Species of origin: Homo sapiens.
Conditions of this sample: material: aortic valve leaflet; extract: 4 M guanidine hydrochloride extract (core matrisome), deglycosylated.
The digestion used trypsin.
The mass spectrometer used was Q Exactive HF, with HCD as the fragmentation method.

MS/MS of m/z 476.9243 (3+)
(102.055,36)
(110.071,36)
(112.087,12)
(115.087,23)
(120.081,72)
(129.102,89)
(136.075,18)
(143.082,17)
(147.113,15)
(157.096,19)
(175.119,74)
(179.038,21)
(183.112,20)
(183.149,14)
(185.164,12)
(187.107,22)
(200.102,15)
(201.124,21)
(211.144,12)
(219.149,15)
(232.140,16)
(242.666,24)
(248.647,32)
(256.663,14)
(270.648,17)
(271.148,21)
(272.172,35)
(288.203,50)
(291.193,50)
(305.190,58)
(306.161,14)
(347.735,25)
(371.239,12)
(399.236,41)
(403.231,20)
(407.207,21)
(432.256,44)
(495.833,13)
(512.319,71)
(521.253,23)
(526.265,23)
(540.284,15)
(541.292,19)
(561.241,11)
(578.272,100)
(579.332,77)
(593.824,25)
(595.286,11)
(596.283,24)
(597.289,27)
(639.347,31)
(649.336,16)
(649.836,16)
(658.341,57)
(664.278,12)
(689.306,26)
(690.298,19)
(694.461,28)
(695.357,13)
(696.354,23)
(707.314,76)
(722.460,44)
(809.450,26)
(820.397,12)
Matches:
- IERLPLEGNTMR (0.99)
Modified residues: none | Elemental formula: C60H105N19O19S | Theoretical neutral mass: 1427.7555 Da | Matched intensity: 42% | From protein: Nidogen-1 (NID1, P14543) | Residues: 954-965 | Organism: Homo sapiens | Observed mass: 1427.751 Da
Interpreted peaks: 578.272 (y(5)), 707.314 (y(6)), 175.119 (y(1)), 512.319 (b(4)), 305.190 (b(5)^2), 658.341 (y(11)^2), 722.460 (b(6)), 399.236 (b(3)), 102.055 (immonium E), 694.461 (a(6)), 689.306 (y(6)-H2O), 593.824 (y(10)^2), 521.253 (y(4)), 407.207 (y(3)), 649.836 (y(11)-NH3^2), 649.336 (y(11)-H2O^2), 256.663 (b(4)^2), 306.161 (y(2)), 112.087 (immonium R-NH3), 371.239 (a(3)), 820.397 (y(7)), 561.241 (y(5)-NH3)
Probable second peptide in the scan: AAGLLSTYR [z=2] - 143.082 (b(2)), 200.102 (b(3)), 526.265 (y(4)), 639.347 (y(5)), 809.450 (y(7))